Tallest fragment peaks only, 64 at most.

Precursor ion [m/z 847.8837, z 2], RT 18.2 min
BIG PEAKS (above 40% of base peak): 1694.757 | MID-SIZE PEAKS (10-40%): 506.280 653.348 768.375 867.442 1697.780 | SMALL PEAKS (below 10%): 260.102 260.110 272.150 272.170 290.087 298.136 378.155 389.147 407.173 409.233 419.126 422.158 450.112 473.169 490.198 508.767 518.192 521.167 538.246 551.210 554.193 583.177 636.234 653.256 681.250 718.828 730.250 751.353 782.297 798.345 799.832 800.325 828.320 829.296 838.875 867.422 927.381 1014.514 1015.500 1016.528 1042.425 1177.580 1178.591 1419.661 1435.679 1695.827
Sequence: VC(cam)EEYFVDFPHPR
Chance of being right: 0.99
Runners-up: none
PTMs: carbamidomethylation on C2
Molecular formula: C78H107N19O22S
Share of listed intensity explained: 78%
Bonds covered: 11 of 12
Source protein: ABC transporter related (Amuc_0408, B2UND4)
Protein's organism: Akkermansia muciniphila
Precursor neutral mass: 1693.753 Da
Peak labels: 260.110 (b2), 272.170 (y2), 389.147 (b3), 409.233 (y3), 506.280 (y4), 518.192 (b4), 653.256 (a5), 653.348 (y5), 681.250 (b5), 751.353 (y6-NH3), 768.375 (y6), 798.345 (y12++), 800.325 (a6), 828.320 (b6), 838.875 (precursor-H2O++), 867.442 (y7), 927.381 (b7), 1014.514 (y8), 1042.425 (b8), 1177.580 (y9), 1435.679 (y11), 1694.757 (precursor)

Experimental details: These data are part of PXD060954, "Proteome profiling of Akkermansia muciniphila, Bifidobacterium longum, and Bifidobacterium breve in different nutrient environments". The sample was prepared from Akkermansia muciniphila ATCC BAA-835. Cell pellets lysed in 8 M urea, reduced, FASP alkylation and trypsin digestion, C18 ZipTip desalting; nanoElute C18 (25 cm Aurora) separation on a timsTOF Pro in positive DDA-PASEF mode; spectral counting (NSAF) quantification. Conditions of this sample: strain: ATCC BAA-835; treatment: monoculture; medium: BHI base medium; material: cell pellet; time: 24 h. Protease: trypsin. These spectra were measured on timsTOF Pro.